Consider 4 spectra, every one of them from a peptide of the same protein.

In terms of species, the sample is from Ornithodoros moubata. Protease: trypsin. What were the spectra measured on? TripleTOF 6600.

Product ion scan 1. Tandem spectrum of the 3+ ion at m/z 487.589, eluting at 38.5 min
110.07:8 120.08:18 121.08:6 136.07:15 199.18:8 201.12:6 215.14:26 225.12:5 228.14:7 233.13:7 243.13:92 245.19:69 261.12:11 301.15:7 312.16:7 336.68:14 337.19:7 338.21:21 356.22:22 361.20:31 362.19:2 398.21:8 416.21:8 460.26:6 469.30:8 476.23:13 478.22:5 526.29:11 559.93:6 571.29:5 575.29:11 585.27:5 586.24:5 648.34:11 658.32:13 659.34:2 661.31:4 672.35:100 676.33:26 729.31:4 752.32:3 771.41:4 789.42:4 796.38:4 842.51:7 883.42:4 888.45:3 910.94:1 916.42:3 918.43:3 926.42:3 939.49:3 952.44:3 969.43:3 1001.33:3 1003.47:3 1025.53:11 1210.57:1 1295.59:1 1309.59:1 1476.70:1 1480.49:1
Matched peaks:
361.20: y2
476.23: y3
575.29: y4
672.35: y5
336.68: y5 2+
228.14: b2
416.21: b4
676.33: b6
789.42: b7
312.16: b3-NH3
398.21: b4-H2O
658.32: b6-H2O
771.41: b7-H2O
648.34: a6
136.07: immonium Y
Interpretation: QVTSPYIPVDWR, 0.99

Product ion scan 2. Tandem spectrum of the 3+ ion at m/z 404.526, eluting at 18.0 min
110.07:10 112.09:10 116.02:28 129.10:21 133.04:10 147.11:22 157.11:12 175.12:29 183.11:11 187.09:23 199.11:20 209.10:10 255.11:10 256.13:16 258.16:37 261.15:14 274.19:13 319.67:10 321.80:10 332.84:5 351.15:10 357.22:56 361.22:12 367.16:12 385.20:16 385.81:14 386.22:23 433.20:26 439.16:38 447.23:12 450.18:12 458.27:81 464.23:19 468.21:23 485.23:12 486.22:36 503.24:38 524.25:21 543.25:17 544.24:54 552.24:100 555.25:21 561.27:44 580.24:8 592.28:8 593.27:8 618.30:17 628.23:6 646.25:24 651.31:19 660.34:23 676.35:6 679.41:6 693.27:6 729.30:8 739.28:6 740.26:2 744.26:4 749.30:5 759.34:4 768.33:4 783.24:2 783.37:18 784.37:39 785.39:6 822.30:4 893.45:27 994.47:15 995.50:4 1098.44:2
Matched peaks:
147.11: y1
261.15: y2
433.20: y4
561.27: y5
660.34: y6
209.10: b2
439.16: b4
552.24: b5
651.31: b6
543.25: y5-H2O
544.24: y5-NH3
110.07: immonium H
Interpretation: HADDIVQGDNK, 0.99

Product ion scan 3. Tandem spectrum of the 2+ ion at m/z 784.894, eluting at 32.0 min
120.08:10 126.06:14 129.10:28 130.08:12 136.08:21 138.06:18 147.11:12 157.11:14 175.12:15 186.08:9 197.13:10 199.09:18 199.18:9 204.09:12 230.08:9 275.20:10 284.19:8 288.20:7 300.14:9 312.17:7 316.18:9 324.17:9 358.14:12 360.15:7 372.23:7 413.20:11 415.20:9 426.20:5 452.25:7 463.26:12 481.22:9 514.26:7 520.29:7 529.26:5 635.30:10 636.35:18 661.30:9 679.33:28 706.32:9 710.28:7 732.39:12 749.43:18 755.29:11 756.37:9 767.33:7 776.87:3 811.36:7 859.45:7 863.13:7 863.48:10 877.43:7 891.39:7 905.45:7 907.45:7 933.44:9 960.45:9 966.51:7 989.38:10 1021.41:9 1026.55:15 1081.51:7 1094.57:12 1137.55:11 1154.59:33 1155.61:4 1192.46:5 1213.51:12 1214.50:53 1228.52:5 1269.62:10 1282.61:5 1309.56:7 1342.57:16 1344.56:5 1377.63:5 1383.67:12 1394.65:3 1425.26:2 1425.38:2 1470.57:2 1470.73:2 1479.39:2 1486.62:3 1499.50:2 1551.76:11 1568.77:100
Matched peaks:
175.12: y1
288.20: y2
636.35: y5
749.43: y6
863.48: y7
1026.55: y8
1154.59: y9
1269.62: y10
635.30: y10 2+
1383.67: y11
415.20: b4
706.32: b6
933.44: b8
1394.65: b12
732.39: y6-NH3
1377.63: b12-NH3
1568.77: p
136.08: immonium Y
Interpretation: GKNDQYNLGQYLR, 0.99

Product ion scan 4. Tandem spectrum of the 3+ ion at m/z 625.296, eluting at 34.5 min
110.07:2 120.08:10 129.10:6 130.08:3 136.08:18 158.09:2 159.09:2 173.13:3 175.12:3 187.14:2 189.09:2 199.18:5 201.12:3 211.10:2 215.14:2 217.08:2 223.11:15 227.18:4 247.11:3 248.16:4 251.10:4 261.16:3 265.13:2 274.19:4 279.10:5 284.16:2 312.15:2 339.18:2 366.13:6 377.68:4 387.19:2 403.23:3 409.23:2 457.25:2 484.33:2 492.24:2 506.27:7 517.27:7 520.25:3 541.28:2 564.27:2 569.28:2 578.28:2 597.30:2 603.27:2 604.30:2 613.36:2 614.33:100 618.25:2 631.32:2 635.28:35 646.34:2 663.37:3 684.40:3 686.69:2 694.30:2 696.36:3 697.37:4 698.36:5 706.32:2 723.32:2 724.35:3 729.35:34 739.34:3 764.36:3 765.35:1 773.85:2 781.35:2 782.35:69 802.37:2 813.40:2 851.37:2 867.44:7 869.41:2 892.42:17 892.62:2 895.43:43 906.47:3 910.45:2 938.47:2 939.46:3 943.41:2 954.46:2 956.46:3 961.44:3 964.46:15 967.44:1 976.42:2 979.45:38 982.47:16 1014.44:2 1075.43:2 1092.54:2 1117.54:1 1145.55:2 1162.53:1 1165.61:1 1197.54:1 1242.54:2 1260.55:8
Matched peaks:
274.19: y2
403.23: y3
517.27: y4
614.33: y5
729.35: y6
892.42: y7
979.45: y8
1092.54: y9
520.25: b4
635.28: b5
782.35: b6
895.43: b7
982.47: b8
1260.55: b10
158.09: y1-NH3
597.30: y5-NH3
961.44: y8-H2O
618.25: b5-NH3
964.46: b8-H2O
564.27: b9-H2O 2+
1242.54: b10-H2O
867.44: a7
173.13: int. LS-CO
201.12: int. LS
223.11: int. SY-CO
251.10: int. SY
279.10: int. YD
366.13: int. SYD
120.08: immonium F
136.08: immonium Y
Interpretation: ARYEDFLSYDPNEVR, 0.99

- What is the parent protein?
  Troponin T (A0A1Z5L707).

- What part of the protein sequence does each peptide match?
  GKNDQYNLGQYLR (64-76), ARYEDFLSYDPNEVR (77-91), HADDIVQGDNK (252-262), QVTSPYIPVDWR (343-354).

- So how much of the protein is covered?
  14% (51 of 370 residues).